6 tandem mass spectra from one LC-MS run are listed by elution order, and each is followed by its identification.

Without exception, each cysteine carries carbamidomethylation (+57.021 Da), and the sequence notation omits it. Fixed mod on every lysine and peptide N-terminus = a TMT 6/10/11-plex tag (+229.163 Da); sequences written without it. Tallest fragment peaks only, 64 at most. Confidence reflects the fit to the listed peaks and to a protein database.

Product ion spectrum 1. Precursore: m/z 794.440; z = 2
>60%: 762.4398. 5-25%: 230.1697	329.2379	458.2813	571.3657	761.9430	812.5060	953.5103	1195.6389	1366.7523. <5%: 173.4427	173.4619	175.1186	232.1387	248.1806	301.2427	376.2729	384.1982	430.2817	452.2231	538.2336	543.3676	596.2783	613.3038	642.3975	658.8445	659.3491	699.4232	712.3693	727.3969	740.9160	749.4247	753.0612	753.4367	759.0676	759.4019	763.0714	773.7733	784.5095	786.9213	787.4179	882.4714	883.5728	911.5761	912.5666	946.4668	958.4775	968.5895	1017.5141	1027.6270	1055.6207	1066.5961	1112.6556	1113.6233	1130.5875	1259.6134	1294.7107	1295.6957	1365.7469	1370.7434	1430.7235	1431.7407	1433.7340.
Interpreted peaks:
y(1) +R: 175.1186
y(2) +G: 232.1387
y(10): 946.4668
y(11) +A: 1017.5141
y(12) +L: 1130.5875
b(1) +V: 329.2379
b(2) +E: 458.2813
b(3) +L: 571.3657
b(4) +A: 642.3975
b(5) +G: 699.4232
b(6) +L: 812.5060
b(7) +V: 911.5761
b(8) +G: 968.5895
b(9) +S: 1055.6207
b(10) +G: 1112.6556
y(7)-CH4SO: 613.3038
y(8)-CH4SO: 712.3693
y(10)-CH4SO: 882.4714
y(11)-CH4SO: 953.5103
y(12)-CH4SO: 1066.5961
y(13)-CH4SO: 1195.6389
a(1): 301.2427
a(2): 430.2817
a(3): 543.3676
a(6): 784.5095
a(9): 1027.6270
prec-CH4SO²⁺: 762.4398
tag ion: 230.1697
Best hit: VELAGLVGSGPM(ox)GR (prob. 99%)

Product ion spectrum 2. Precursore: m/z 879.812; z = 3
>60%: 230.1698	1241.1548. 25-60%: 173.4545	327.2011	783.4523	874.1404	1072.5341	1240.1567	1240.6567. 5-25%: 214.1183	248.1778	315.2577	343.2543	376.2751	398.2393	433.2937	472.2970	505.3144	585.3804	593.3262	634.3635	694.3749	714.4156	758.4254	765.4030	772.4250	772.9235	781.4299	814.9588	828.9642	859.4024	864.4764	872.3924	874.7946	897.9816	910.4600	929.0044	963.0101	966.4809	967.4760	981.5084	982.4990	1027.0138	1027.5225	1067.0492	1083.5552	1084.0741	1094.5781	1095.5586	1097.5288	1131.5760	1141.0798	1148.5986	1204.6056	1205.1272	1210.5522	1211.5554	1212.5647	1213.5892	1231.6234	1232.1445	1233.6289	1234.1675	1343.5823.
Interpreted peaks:
y(1) +K: 376.2751
y(2) +E: 505.3144
y(3) +E: 634.3635
y(4) +F: 781.4299
y(5) +E: 910.4600
y(6) +A: 981.5084
y(7) +L: 1094.5781
y(9)²⁺ +NK: 783.4523
y(11)²⁺ +ND: 897.9816
y(13)²⁺ +EE: 1027.0138
y(14)²⁺ +I: 1083.5552
b(1) +L: 343.2543
b(2) +E: 472.2970
b(3) +I: 585.3804
b(4) +E: 714.4156
b(7) +END: 1072.5341
b(9)²⁺ +NK: 772.4250
b(10)²⁺ +L: 828.9642
b(11)²⁺ +A: 864.4764
b(12)²⁺ +E: 929.0044
b(14)²⁺ +FE: 1067.0492
b(15)²⁺ +E: 1131.5760
a(1): 315.2577
prec-NH3³⁺: 874.1404
tag ion: 230.1698
b(9)²⁺ M+1: 772.9235
y(13)²⁺ M+1: 1027.5225
Best hit: LEIEENDNKLAEFEEK (prob. 99%)

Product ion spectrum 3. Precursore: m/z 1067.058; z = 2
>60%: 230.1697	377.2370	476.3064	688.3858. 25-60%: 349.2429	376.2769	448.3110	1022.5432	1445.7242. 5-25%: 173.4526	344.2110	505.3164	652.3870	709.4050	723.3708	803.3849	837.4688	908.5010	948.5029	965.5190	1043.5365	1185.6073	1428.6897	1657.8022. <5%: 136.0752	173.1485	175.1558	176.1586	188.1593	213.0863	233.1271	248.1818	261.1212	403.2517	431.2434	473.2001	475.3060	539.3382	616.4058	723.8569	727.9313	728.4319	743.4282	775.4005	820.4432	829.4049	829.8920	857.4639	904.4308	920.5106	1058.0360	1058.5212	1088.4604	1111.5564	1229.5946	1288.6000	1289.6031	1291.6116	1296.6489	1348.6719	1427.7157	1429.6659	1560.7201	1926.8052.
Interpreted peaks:
y(1) +K: 376.2769
y(2) +E: 505.3164
y(3) +F: 652.3870
y(4) +G: 709.4050
y(5) +Q: 837.4688
y(6) +A: 908.5010
y(7) +G: 965.5190
y(8) +G: 1022.5432
y(9) +Y: 1185.6073
y(10) +Y: 1348.6719
y(11) +P: 1445.7242
y(11)²⁺: 723.3708
y(13) +PD: 1657.8022
y(13)²⁺: 829.4049
b(1) +F: 377.2370
b(2) +V: 476.3064
b(4) +PD: 688.3858
b(6) +PY: 948.5029
b(7) +Y: 1111.5564
b(10) +GGA: 1296.6489
y(5)-NH3: 820.4432
y(11)-H2O: 1427.7157
y(11)-NH3: 1428.6897
a(1): 349.2429
a(2): 448.3110
a(6): 920.5106
prec-H2O²⁺: 1058.0360
internal PD: 213.0863
internal PY-CO: 233.1271
internal PY: 261.1212
internal PDPY: 473.2001
Y immonium: 136.0752
tag ion: 230.1697
Best hit: FVPDPYYGGAQGFEK (prob. 99%)

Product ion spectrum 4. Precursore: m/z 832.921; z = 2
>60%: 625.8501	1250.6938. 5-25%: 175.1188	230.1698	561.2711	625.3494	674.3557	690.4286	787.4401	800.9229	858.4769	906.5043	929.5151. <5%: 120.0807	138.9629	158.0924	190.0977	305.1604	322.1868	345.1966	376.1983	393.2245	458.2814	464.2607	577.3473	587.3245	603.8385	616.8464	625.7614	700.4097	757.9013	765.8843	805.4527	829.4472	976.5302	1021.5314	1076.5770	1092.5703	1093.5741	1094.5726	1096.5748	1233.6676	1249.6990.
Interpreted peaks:
y(1) +R: 175.1188
b(2) +ID: 458.2814
b(3) +E: 587.3245
b(4) +L: 700.4097
b(5) +E: 829.4472
y(1)-NH3: 158.0924
prec-CH4SO²⁺: 800.9229
tag ion: 230.1698
Best hit: IDELEEM(ox)LTGNR (prob. 90%)

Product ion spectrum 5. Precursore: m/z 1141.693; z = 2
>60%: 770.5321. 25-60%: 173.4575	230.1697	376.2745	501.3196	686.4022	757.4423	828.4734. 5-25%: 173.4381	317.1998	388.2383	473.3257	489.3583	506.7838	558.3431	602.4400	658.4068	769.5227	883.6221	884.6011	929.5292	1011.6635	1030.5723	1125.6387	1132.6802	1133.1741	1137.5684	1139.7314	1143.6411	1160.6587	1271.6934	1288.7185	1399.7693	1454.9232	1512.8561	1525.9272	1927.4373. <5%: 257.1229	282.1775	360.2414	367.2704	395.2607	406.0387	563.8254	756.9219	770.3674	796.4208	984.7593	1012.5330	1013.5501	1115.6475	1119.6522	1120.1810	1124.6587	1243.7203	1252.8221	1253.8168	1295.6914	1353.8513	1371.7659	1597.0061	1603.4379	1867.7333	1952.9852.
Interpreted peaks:
y(1) +K: 376.2745
y(2) +I: 489.3583
y(3) +L: 602.4400
y(5) +PA: 770.5321
y(6) +L: 883.6221
y(7) +Q: 1011.6635
y(8) +Q: 1139.7314
y(9) +L: 1252.8221
y(10) +T: 1353.8513
y(11) +T: 1454.9232
y(12) +A: 1525.9272
y(13) +A: 1597.0061
b(1) +S: 317.1998
b(2) +A: 388.2383
b(3) +L: 501.3196
b(4) +G: 558.3431
b(5) +Q: 686.4022
b(6) +A: 757.4423
b(7) +A: 828.4734
b(8) +T: 929.5292
b(9) +T: 1030.5723
b(10) +L: 1143.6411
b(11) +Q: 1271.6934
b(12) +Q: 1399.7693
b(13) +L: 1512.8561
b(9)-NH3: 1013.5501
b(10)-H2O: 1125.6387
a(2): 360.2414
a(3): 473.3257
a(5): 658.4068
a(11): 1243.7203
a(12): 1371.7659
prec-H2O²⁺: 1132.6802
prec-NH3²⁺: 1133.1741
internal QQ: 257.1229
internal LPAL: 395.2607
tag ion: 230.1697
y(9) M+1: 1253.8168
Best hit: SALGQAATTLQQLPALIK (prob. 99%)

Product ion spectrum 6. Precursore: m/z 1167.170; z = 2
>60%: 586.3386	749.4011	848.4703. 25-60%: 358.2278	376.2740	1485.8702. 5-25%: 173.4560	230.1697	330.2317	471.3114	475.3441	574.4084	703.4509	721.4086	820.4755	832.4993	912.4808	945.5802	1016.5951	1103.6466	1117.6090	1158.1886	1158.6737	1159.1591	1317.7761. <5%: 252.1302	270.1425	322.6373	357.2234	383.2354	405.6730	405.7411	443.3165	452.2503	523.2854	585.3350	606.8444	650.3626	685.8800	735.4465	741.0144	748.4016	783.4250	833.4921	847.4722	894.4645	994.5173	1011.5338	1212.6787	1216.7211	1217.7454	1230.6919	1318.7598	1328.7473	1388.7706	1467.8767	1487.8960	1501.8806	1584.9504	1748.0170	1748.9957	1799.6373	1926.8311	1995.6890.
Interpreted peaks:
y(1) +K: 376.2740
y(2) +V: 475.3441
y(3) +V: 574.4084
y(4) +E: 703.4509
y(5) +E: 832.4993
y(6) +L: 945.5802
y(8) +SA: 1103.6466
y(9) +I: 1216.7211
y(10) +T: 1317.7761
y(12) +PA: 1485.8702
y(13) +V: 1584.9504
y(14) +Y: 1748.0170
b(1) +Q: 358.2278
b(2) +L: 471.3114
b(3) +D: 586.3386
b(4) +Y: 749.4011
b(5) +V: 848.4703
b(8) +PAT: 1117.6090
b(9) +I: 1230.6919
b(11) +SA: 1388.7706
y(12)-H2O: 1467.8767
b(9)-H2O: 1212.6787
a(1): 330.2317
a(2): 443.3165
a(4): 721.4086
a(5): 820.4755
internal PAT: 270.1425
tag ion: 230.1697
Best hit: QLDYVPATISALEEVVK (prob. 99%)

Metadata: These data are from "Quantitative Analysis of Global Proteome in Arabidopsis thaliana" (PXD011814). Source organism: Arabidopsis thaliana. Sample details: material: seedling. The proteins had been digested by trypsin. These are HCD spectra acquired on Q Exactive.